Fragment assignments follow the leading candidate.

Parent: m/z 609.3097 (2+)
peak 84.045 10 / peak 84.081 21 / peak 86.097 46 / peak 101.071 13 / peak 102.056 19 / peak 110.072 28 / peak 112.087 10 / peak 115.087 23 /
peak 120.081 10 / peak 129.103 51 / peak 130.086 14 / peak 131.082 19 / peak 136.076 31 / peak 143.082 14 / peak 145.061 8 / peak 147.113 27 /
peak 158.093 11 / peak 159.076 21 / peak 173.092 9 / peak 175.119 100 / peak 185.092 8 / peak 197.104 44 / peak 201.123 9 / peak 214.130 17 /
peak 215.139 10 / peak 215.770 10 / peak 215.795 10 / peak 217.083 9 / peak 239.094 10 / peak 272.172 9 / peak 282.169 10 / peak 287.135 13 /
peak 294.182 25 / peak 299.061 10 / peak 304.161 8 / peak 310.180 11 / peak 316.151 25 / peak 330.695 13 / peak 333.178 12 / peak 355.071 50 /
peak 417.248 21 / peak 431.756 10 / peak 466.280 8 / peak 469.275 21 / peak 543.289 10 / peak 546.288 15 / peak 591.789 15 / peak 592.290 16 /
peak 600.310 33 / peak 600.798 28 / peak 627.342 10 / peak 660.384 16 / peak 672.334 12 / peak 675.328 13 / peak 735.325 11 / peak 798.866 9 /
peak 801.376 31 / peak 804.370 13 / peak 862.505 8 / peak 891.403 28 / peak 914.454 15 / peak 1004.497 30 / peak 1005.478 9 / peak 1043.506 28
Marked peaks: 175.119 = y1+ +R, 304.161 = y2+ +E, 417.248 = y3+ +I, 546.288 = y4+ +E, 675.328 = y5+ +E, 804.370 = y6+ +E, 891.403 = y7+ +S, 1004.497 = y8+ +L, 214.130 = b2+ +GR, 543.289 = b5+ +LSE, 672.334 = b6+ +E, 801.376 = b7+ +E, 914.454 = b8+ +I, 1043.506 = b9+ +E, 158.093 = y1-NH3+, 287.135 = y2-NH3+, 197.104 = b2-NH3+, 600.310 = p-H2O++, 600.798 = p-NH3++, 201.123 = internal-LS, 217.083 = internal-SE, 84.045 = imm. E-H2O, 86.097 = imm. L/I, 102.056 = imm. E, 112.087 = imm. R-NH3
Candidate sequences:
1) GRLSEEEIER, probability 0.99
Calculated mass: 1216.6048 Da
Precursor mass error: +0.1 ppm
Intensity explained: 47%
Backbone bonds with an ion: 8 of 9
From protein: Molecular chaperones GRP78/BiP/KAR2, HSP70 superfamily (HSP, D7FQC8)
Protein positions: 533-542
Order taken from the database: G1-R2

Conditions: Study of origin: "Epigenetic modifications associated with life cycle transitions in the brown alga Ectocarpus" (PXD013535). In terms of species, the sample is from Ectocarpus siliculosus. Sample conditions: strain: Ec32; material: histones from isolated nuclei; extract: acid-extracted histones, SDS-PAGE gel band, protease digest. Digest: trypsin. These are HCD spectra acquired on Q Exactive HF-X.